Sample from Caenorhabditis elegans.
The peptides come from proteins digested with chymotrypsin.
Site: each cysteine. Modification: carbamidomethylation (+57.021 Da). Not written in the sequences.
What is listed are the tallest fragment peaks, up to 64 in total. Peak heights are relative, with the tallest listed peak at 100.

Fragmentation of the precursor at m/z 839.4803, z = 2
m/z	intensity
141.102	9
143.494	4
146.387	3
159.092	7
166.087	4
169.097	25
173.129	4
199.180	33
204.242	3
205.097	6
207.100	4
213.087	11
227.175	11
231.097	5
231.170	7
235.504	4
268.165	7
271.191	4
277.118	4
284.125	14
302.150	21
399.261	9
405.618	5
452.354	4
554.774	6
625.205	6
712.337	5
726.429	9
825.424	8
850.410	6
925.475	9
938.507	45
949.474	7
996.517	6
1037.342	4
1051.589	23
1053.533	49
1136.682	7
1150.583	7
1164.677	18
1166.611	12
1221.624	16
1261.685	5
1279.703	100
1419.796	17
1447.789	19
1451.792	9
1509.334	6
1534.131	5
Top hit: IIGATNRPDIIDPAVL (high)
Modifications: none; Monoisotopic mass: 1676.9461 Da; Precursor error: -0.0 ppm; Share of listed intensity explained: 62%; Bonds covered: 7 of 15; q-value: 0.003; Residues whose order the peaks leave open: G3-R7, P8-D9, P13-A14, V15-L16
Ion assignments: 231.17 (y2), 399.26 (y4), 1451.79 (y14), 227.18 (b2), 726.43 (b7), 938.51 (b9), 1051.59 (b10), 1164.68 (b11), 1279.70 (b12), 1447.79 (b14), 1261.69 (b12-H2O), 199.18 (a2), 1136.68 (a11), 1419.80 (a14), 141.10 (int(PA-CO)), 169.10 (int(PA)), 213.09 (int(PD)), 268.17 (int(PAV)), 284.13 (int(DPA))